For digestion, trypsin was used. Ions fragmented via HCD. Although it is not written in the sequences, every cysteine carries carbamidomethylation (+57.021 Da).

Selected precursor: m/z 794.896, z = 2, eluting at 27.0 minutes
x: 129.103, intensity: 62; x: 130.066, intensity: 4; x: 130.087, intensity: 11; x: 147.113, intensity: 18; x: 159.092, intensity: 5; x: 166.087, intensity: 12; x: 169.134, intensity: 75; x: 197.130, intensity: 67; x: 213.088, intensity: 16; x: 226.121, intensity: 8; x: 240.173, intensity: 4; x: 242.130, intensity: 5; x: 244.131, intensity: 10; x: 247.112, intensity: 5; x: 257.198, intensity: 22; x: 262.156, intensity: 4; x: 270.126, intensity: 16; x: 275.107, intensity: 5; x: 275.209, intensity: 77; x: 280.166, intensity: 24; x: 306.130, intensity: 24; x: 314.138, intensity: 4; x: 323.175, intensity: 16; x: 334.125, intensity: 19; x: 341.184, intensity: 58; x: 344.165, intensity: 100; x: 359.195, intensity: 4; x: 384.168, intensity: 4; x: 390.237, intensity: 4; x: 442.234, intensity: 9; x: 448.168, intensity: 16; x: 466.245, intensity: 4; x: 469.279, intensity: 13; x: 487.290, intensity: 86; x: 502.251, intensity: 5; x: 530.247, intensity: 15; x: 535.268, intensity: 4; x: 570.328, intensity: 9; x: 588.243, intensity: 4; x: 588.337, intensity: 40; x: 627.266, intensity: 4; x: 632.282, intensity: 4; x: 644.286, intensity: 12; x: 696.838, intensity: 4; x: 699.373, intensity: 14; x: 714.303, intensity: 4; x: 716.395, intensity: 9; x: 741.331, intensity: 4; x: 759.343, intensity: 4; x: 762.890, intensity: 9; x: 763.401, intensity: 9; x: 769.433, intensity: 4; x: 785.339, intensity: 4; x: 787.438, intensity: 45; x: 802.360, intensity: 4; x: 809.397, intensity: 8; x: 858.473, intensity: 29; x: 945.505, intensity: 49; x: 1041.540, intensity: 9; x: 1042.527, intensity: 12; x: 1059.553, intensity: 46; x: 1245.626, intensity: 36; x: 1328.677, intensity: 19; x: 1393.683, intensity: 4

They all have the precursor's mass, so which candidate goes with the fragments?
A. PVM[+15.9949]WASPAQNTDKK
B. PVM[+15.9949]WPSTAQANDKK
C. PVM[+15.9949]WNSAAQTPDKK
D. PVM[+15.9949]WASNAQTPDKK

Answer: C
Matched b and y ions by option: 9 for A, 9 for B, 17 for C and 14 for D.

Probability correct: 99%
Labelled peaks: 129.103 y1-H2O, 130.087 y1-NH3, 147.113 y1, 159.092 Imm-W, 169.134 a2, 197.130 b2, 213.088 internal PD, 244.131 internal DK, 247.112 internal VM[+15.9949], 257.198 y2-H2O, 275.209 y2, 280.166 b3-CH4SO, 306.130 internal M[+15.9949]W-CO, 314.138 internal TPD, 334.125 internal M[+15.9949]W, 341.184 internal PDK, 344.165 b3, 390.237 y3, 442.234 internal TPDK, 448.168 internal M[+15.9949]WN, 466.245 b4-CH4SO, 469.279 y4-H2O, 487.290 y4, 502.251 a4, 530.247 b4, 570.328 y5-H2O, 588.337 y5, 627.266 b5-NH3, 644.286 b5, 696.838 y12²⁺, 699.373 y6-NH3, 716.395 y6, 785.339 b7-NH3, 787.438 y7, 802.360 b7, 809.397 b8-CH4SO, 858.473 y8, 945.505 y9, 1041.540 y10-H2O, 1042.527 y10-NH3, 1059.553 y10, 1245.626 y11